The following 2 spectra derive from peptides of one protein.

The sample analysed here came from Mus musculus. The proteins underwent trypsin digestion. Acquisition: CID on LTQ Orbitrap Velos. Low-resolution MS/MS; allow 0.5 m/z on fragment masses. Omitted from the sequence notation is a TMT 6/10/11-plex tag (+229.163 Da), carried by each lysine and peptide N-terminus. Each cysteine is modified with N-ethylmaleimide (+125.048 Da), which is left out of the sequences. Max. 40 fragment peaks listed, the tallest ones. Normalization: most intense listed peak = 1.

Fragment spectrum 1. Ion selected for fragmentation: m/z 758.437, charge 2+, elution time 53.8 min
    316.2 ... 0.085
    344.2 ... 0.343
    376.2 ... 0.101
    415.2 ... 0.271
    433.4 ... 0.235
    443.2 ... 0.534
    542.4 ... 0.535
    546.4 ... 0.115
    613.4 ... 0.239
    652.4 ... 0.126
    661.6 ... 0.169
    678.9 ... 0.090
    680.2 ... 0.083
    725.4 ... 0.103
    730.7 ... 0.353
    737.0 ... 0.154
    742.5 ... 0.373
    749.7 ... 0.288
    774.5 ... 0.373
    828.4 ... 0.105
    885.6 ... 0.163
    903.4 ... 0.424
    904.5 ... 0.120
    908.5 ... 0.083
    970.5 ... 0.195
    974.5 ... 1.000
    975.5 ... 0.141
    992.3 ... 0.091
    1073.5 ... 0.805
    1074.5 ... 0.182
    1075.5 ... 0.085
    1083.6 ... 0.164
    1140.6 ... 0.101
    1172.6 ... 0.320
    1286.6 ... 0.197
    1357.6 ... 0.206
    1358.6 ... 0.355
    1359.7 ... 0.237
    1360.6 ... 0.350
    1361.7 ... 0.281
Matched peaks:
a1	316.2
b1	344.2
y1	376.2
a2 or y2-H2O	415.2
y2	433.4
b2	443.2
b3	542.4
y3	546.4
b4	613.4
b5-NH3	725.4
b5	742.5
precursor-H2O++	749.7
y4	774.5
y5	903.4
y5 isotope	904.5
b6	970.5
y6	974.5
y6 isotope	975.5
y7	1073.5
y7 isotope	1074.5
b7	1083.6
b8	1140.6
y8	1172.6
Candidate peptides:
#1 NVVAECLGK, probability 99%

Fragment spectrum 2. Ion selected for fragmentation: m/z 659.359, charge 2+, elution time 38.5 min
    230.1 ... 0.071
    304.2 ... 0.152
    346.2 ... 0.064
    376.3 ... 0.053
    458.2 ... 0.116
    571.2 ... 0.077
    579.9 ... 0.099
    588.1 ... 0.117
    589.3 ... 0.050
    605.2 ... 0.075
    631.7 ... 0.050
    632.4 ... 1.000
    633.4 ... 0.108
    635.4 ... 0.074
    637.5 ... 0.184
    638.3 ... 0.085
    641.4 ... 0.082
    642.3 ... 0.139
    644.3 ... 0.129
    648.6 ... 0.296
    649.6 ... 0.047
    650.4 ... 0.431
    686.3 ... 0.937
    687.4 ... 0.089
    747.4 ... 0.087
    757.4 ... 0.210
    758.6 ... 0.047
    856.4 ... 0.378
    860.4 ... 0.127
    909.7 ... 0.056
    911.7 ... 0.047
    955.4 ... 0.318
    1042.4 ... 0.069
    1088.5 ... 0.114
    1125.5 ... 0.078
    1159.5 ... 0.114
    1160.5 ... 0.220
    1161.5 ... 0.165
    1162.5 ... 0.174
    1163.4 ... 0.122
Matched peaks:
y3-NH3	346.2
b1	458.2
b2	571.2
y6	632.4
y6 isotope	633.4
precursor-H2O++	650.4
b3	686.3
b3 isotope	687.4
y7	747.4
b4	757.4
b5	856.4
y8	860.4
b6	955.4
b7	1042.4
b8-H2O	1125.5
Candidate peptides:
#1 CLDAVVSTR, probability 99%

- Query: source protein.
  Cullin-associated NEDD8-dissociated protein 1 (Cand1, Q6ZQ38).

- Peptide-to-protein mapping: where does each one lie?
  CLDAVVSTR (356-364), NVVAECLGK (949-957).

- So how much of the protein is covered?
  Residue count: 18 covered of 1230 total (1%).